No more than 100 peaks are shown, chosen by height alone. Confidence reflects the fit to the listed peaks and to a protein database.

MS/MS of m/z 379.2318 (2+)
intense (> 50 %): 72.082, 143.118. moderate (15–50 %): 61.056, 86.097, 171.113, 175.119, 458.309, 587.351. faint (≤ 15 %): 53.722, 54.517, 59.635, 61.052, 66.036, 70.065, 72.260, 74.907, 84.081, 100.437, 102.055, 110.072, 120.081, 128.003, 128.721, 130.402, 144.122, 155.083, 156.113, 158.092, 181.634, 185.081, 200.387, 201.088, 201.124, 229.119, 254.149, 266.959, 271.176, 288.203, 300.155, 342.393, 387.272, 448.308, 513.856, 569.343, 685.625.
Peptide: AVEAVLR, 98%
Cleavages seen: 5 of 6; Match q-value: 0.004; Species: Mus musculus; Neutral mass: 756.449 Da; Termini: one end was not made by the enzyme; Stretches of unproven order: A1-V2
Peak assignments:
175.119 y1
288.203 y2
387.272 y3
458.309 y4
587.351 y5
171.113 b2
300.155 b3
158.092 y1-NH3
271.176 y2-NH3
569.343 y5-H2O
143.118 a2
201.088 internal-EA
201.124 internal-VE-CO
229.119 internal-VE
72.082 immonium V
86.097 immonium L/I
102.055 immonium E
144.122 a2 M+1

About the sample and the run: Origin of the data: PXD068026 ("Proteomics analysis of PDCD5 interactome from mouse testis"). The material is from Mus musculus. Recorded for this sample: material: testis; genotype: wild type; extract: PDCD5 immunoprecipitate. enzyme=trypsin. The data come from Q Exactive Plus. These are deconvoluted peaks, so an ion of higher charge, the precursor included, can appear at its 1+ m/z.